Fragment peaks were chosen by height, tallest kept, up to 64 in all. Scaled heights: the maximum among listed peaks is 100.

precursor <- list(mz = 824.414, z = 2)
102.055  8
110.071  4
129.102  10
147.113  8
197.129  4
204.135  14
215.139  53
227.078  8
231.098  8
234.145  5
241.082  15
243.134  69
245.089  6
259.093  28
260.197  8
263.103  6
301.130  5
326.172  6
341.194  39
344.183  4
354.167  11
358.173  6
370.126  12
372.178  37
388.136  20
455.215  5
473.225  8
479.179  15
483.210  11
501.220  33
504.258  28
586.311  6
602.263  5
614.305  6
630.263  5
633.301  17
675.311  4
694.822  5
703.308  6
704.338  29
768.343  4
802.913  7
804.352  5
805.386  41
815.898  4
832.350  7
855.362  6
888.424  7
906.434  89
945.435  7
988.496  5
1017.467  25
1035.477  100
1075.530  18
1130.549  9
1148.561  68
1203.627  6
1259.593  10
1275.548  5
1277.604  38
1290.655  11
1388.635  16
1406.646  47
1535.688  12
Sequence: unassigned
Neutral mass: 1646.813 Da

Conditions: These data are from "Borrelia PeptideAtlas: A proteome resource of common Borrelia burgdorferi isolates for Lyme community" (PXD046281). Sample source (organism): Borreliella burgdorferi. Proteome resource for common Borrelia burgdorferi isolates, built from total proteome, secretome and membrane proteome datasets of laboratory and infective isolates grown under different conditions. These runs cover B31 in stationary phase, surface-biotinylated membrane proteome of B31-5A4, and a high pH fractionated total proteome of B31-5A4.